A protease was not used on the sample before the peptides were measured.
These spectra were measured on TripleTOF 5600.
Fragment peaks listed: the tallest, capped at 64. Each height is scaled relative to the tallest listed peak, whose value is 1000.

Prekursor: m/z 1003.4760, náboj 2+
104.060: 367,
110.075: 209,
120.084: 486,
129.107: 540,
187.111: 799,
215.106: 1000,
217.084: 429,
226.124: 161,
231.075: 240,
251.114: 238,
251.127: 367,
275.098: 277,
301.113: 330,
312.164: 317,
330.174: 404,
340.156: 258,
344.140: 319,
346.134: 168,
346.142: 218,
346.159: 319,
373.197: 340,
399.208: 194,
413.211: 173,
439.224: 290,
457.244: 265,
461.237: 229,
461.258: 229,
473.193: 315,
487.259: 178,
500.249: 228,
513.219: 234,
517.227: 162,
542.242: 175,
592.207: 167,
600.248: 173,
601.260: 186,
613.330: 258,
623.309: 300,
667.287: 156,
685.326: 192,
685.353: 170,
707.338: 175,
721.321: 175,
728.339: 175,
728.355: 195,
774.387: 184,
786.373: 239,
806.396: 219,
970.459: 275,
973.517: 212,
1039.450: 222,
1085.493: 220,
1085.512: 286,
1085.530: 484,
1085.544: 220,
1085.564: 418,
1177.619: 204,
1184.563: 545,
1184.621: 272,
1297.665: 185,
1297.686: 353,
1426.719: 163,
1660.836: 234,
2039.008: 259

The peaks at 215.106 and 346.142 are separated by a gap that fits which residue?
That is a gap of 131.036, so it matches methionine (M) (residue mass 131.040).

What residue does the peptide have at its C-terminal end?
H (histidine).

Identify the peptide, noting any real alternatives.
DVMFSELVDELDLTDKH 99%

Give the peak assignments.
b2 215.106, a2 187.111, y10 1184.563, y9 1085.512, y5 613.330, y14 1660.836, y4 500.249, b3 346.142, y6 728.355, y11 1297.665, y12 1426.719

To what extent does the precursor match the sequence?
The error is +1.2 ppm, given a calculated m/z of 1003.4748.